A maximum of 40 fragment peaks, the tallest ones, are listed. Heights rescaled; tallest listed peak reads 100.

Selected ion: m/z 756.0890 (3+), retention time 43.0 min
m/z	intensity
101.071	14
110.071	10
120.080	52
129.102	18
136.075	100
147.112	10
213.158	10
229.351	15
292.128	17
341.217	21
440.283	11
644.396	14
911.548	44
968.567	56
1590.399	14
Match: LVQVYSGFIYQGPGLVADIVK
Assignment confidence: strong
PTMs: none
Molecular formula: C108H168N24O29
Precursor mass error: +1.9 ppm
Share of listed intensity explained: 90%
Bonds covered: 7 of 20
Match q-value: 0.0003
Protein match: Dihydroorotate dehydrogenase (quinone) (pyrD, Q9KRZ2)
Order not fixed by the main ion series: L1-V2, Y5-Q11, P13-L15, V16-V20
Ion assignments: immonium Y at 136.075; y10+ at 968.567; immonium F at 120.080; y9+ at 911.548; b3+ at 341.217; y1-H2O+ at 129.102; YQ internal at 292.128; y6+ at 644.396; immonium Q at 101.071; b4+ at 440.283; y1+ at 147.112; b2+ at 213.158

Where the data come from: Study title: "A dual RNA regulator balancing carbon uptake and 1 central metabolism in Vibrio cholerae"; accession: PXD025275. Organism of origin: Vibrio cholerae O1 biovar El Tor str. N16961. The sample was digested using trypsin. Instrument: Q Exactive Plus; fragmentation: HCD.